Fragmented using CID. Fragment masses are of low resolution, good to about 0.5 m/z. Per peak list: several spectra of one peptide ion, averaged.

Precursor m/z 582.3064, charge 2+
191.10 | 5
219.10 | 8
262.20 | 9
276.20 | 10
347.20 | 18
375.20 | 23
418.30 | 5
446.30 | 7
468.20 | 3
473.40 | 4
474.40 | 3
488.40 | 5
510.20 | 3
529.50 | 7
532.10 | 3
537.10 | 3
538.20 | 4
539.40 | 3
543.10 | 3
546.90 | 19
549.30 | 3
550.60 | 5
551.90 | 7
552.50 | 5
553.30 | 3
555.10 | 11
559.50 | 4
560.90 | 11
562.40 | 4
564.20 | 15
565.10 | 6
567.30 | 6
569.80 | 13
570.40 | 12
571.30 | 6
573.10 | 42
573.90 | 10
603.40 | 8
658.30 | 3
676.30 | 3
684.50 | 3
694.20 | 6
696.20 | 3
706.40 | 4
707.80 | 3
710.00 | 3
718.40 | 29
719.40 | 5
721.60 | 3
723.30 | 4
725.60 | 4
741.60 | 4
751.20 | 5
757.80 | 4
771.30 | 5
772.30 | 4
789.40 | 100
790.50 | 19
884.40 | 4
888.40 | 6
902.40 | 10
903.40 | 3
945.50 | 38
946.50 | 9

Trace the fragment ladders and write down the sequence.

The precursor, m/z 582.3064 with charge state 2+, has neutral mass 1162.598 Da.

y series, read from the C-terminus, starting from water plus a proton (19.018):
y2 262.20: +243.18 = a gap (could be D + K/Q, or E + N, or G + W, or R + S, in either order)
y4 488.40: +226.20 = a gap (could be E + P, or L/I + L/I, in either order)
y5 603.40: +115.00 = D
y6 718.40: +115.00 = D
y7 789.40: +71.00 = A
y8 888.40: +99.00 = V
y9 945.50: +57.10 = G
From the final y ion to the full peptide (MH+): 218.11 = a gap (could be A + F, or A + M(+15.99), or C + D, or M + S, in either order)

We read the b series from the N-terminus, starting from a proton (1.007):
b2 219.10: +218.09 = a gap (could be A + F, or A + M(+15.99), or C + D, or M + S, in either order)
b3 276.20: +57.10 = G
b5 446.30: +170.10 = a gap (could be A + V, or G + L/I, in either order)
b7 676.30: +230.00 = a gap (could be D + D, or E + T, or M + V, in either order)
b9 902.40: +226.10 = a gap (could be E + P, or L/I + L/I, in either order)
The whole peptide (MH+ - H2O) lies 243.19 above the last b ion, matching a gap (could be D + K/Q, or E + N, or G + W, or R + S, in either order)

That gives [gap 218.09]GVADD[gap 226.10][gap 243.18]; these steps do not settle the rest.

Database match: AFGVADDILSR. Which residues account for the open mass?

- AF: calculated 218.106, observed 218.09
- IL: calculated 226.168, observed 226.10
- SR: calculated 243.133, observed 243.18
The whole peptide comes to 1162.598 Da, against 1162.598 measured.

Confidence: confident, 99%
Interpreted peaks: {"191.10": "a(2)", "219.10": "b(2)", "262.20": "y(2)", "276.20": "b(3)", "347.20": "a(4)", "375.20": "y(3) or b(4)", "446.30": "b(5)", "488.40": "y(4)", "546.90": "y(10)²⁺", "573.10": "precursor-H2O²⁺", "603.40": "y(5)", "658.30": "b(7)-H2O", "676.30": "b(7)", "718.40": "y(6)", "719.40": "y(6) isotope", "789.40": "y(7)", "790.50": "y(7) isotope", "884.40": "b(9)-H2O", "888.40": "y(8)", "902.40": "b(9)", "903.40": "b(9) isotope", "945.50": "y(9)", "946.50": "y(9) isotope"}